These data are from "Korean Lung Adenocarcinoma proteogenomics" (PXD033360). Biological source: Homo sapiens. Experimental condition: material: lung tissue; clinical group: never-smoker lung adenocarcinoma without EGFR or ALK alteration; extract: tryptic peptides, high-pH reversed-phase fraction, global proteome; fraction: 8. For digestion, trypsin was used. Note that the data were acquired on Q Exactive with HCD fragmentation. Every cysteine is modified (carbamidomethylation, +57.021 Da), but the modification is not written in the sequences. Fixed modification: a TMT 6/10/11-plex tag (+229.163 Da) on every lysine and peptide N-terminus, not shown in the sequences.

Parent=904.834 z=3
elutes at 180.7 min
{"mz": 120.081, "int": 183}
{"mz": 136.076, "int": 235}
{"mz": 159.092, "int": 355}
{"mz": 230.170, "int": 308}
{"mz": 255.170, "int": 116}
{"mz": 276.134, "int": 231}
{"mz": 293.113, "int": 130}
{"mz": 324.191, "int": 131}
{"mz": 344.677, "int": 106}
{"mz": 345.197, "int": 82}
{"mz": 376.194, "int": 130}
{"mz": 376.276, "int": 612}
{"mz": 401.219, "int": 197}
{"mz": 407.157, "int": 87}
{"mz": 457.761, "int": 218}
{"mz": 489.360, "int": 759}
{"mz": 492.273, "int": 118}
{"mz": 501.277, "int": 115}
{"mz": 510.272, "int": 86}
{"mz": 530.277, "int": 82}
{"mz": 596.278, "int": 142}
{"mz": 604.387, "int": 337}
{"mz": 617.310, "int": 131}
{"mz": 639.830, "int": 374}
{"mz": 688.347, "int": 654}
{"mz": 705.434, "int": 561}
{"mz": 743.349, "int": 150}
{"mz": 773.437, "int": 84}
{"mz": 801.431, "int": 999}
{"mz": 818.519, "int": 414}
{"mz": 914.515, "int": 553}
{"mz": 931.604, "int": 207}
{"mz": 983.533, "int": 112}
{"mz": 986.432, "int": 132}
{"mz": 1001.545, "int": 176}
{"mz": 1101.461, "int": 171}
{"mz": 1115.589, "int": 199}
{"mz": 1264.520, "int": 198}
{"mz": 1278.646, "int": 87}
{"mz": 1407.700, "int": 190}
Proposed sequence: DANSALLSNYEVFQLLTDLK (confidence 99%)
Formula: C117[13C]8H200N26[15N]2O38
Theoretical neutral mass: 2711.4787 Da
Intensity explained: 73%
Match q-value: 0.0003
Taxon: Homo sapiens
Residues whose order the peaks leave open: A2-N3, V12-Q14
Interpreted peaks: 801.431 -> b6+ | 489.360 -> y2+ | 688.347 -> b5+ | 376.276 -> y1+ | 705.434 -> y4+ | 914.515 -> b7+ | 818.519 -> y5+ | 604.387 -> y3+ | 230.170 -> intact tag | 136.076 -> immonium Y | 276.134 -> internal-FQ | 931.604 -> y6+ | 1115.589 -> b9+ | 1407.700 -> b11+ | 120.081 -> immonium F | 1001.545 -> b8+ | 617.310 -> b4+ | 293.113 -> internal-YE | 983.533 -> b8-H2O+ | 1278.646 -> b10+ | 407.157 -> internal-NYE | 773.437 -> a6+ | 345.197 -> b1+ | 530.277 -> b3+